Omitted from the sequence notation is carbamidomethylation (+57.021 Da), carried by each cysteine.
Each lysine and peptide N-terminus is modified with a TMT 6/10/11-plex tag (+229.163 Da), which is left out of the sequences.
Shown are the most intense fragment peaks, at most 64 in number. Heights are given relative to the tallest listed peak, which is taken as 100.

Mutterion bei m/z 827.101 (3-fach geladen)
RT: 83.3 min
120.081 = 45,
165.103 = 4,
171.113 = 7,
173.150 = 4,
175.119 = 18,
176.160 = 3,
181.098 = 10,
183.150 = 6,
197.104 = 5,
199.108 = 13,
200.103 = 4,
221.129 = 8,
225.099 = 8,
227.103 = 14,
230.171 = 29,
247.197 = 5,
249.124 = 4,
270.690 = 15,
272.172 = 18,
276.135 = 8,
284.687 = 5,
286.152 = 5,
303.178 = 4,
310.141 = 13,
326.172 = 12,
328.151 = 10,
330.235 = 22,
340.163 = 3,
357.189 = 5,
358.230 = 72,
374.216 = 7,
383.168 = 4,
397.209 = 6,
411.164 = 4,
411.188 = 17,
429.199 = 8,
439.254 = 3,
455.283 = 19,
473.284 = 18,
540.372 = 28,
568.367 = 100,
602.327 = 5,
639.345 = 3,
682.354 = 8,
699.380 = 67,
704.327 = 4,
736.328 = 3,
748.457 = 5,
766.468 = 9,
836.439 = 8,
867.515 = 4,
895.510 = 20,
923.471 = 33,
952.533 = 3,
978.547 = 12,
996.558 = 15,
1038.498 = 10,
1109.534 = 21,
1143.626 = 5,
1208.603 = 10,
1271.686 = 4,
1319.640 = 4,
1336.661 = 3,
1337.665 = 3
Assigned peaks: 120.081 [imm. F], 171.113 [int. VA], 175.119 [y1], 181.098 [int. PT-H2O], 197.104 [int. SH-CO], 199.108 [int. PT], 200.103 [int. AQ], 221.129 [int. TF-CO], 225.099 [int. SH], 227.103 [int. PE], 230.171 [cleaved tag], 249.124 [int. TF], 276.135 [int. FQ], 286.152 [y2-NH3], 303.178 [y2], 310.141 [int. PTE-H2O], 326.172 [int. PEV], 328.151 [int. PTE], 330.235 [a1], 357.189 [y3-NH3], 358.230 [b1], 374.216 [y3], 397.209 [int. PEVA], 411.164 [int. ADSH], 429.199 [int. PTET], 455.283 [b2], 473.284 [y4], 540.372 [a3], 568.367 [b3], 602.327 [y5], 682.354 [y6-NH3], 699.380 [y6], 704.327 [int. PTETFQ], 748.457 [b5-H2O], 766.468 [b5], 836.439 [y7], 867.515 [a6], 895.510 [b6], 923.471 [y8], 978.547 [b7-H2O], 996.558 [b7], 1038.498 [y9], 1109.534 [y10], 1143.626 [b8], 1208.603 [y11], 1271.686 [b9], 1319.640 [y12-NH3], 1336.661 [y12], 1337.665 [y12 13C]
Candidate peptides: {"QPIPTETFQVADSHPEVAQR": "firm"}
Modified residues: only the fixed ones
Elemental formula: C106[13C]4H172N29[15N]O35
Calculated monoisotopic mass: 2478.2706 Da
Share of listed intensity explained: 89%
Bond coverage: 18 of 19
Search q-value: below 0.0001
Organism: Mus musculus
Residues whose order the peaks leave open: P4-T5

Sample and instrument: Sample from Mus musculus. Sample conditions: material: spinal cord, Triton X-100 insoluble fraction; extract: 0.5% Triton X-100 insoluble fraction. The peptides come from proteins digested with trypsin. Instrument used: Orbitrap Fusion Lumos.